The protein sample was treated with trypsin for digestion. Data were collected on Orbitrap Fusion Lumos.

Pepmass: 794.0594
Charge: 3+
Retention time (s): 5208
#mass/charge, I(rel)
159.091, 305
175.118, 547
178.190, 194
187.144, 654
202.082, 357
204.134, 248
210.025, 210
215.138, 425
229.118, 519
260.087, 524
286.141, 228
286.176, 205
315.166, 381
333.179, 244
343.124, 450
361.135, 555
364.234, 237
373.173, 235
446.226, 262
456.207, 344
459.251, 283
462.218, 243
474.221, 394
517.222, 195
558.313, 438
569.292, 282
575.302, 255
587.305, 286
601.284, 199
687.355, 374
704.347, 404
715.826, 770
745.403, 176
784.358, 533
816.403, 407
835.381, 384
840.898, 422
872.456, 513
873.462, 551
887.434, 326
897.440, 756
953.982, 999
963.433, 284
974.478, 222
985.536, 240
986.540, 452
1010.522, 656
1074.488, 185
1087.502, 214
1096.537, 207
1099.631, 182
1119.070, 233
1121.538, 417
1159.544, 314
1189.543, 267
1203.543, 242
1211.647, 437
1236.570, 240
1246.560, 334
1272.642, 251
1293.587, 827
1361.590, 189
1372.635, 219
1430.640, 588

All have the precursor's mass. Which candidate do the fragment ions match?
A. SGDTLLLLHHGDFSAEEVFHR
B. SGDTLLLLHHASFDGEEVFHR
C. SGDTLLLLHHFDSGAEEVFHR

A

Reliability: 99%
Peak annotations:
m/z 953.982: y16 2+
m/z 1293.587: y11
m/z 715.826: y12 2+
m/z 897.440: y15 2+
m/z 1010.522: y17 2+
m/z 187.144: internal TL-CO
m/z 1430.640: y12
m/z 361.135: b4
m/z 175.118: y1
m/z 784.358: y13 2+
m/z 260.087: b3
m/z 229.118: internal EV
m/z 343.124: b4-H2O
m/z 558.313: y4
m/z 215.138: internal TL
m/z 840.898: y14 2+
m/z 1121.538: y9
m/z 816.403: y6
m/z 474.221: b5
m/z 687.355: y5
m/z 456.207: b5-H2O
m/z 887.434: y7
m/z 587.305: b6
m/z 459.251: y3
m/z 569.292: b6-H2O
m/z 446.226: a5
m/z 1236.570: y10
m/z 364.234: internal LLH
m/z 974.478: y8